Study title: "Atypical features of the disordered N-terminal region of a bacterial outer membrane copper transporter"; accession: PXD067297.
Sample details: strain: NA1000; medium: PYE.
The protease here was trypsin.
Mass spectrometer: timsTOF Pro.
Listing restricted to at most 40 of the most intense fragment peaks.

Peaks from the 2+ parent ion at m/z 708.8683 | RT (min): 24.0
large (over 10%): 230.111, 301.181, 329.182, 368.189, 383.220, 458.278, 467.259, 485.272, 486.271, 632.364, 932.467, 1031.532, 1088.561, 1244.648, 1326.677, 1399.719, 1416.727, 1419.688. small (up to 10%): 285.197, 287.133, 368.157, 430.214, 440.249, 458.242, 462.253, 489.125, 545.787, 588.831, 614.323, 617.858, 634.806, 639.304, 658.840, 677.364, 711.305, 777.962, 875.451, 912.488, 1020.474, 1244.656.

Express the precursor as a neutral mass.
M = (m/z − 1.00728) × 2 = 1415.722 Da.

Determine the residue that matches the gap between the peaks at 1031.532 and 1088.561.
Peak-to-peak difference 57.029; matches glycine (G), residue mass 57.021.

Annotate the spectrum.
462.253 y4; 632.364 y6; 875.451 y8; 932.467 y9; 1031.532 y10; 1088.561 y11; 1244.648 y13; 230.111 b3; 329.182 b4; 485.272 b6; 614.323 y13-NH3(2+); 368.189 b5-H2O; 467.259 b6-H2O; 639.304 b8-H2O; 1416.727 precursor

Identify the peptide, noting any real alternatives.
TAGVGVGDQVASVEK (very strong)

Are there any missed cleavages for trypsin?
Zero missed sites.

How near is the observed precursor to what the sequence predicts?
With a calculated m/z of 708.8701, the error comes to -2.5 ppm.

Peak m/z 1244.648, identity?
m/z 1244.648 is assigned as y13, that is, the last 13 residues (GVGVGDQVASVEK), charge 1+.

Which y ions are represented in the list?
y4, y6, y8, y9, y10, y11 and y13.